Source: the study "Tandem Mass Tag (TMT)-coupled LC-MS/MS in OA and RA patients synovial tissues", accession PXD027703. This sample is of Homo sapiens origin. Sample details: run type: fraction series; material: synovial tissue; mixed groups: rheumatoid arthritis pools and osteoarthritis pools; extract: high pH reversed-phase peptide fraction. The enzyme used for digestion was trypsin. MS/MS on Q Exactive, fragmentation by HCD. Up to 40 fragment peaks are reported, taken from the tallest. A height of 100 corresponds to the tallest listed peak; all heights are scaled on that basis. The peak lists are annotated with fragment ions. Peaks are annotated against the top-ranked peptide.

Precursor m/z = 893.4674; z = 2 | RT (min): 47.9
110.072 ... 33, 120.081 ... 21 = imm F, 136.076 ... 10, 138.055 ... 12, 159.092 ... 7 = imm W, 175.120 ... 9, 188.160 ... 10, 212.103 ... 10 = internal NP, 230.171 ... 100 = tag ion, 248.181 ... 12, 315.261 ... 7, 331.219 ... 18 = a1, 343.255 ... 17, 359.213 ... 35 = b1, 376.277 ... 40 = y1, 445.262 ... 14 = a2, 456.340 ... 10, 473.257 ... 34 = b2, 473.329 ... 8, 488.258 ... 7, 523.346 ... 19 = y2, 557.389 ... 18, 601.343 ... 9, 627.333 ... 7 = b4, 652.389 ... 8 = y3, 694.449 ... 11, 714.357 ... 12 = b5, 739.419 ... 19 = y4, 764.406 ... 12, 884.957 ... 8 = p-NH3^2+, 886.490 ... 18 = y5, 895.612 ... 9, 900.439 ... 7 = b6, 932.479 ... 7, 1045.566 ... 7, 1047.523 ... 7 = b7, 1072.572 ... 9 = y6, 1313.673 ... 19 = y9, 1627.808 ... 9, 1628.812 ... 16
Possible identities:
1. (tmt)-ENPGSWFSEFK(tmt) (prob. 99%)
Modifications: a TMT 6/10/11-plex tag on the N-terminus and a TMT 6/10/11-plex tag on K11
Matched intensity: 64%
Bond coverage: 9 of 10
From protein: Collagen alpha-1(V) chain (COL5A1, P20908)
Residues: 1698-1708
Protein's organism: Homo sapiens
Neutral mass: 1784.920 Da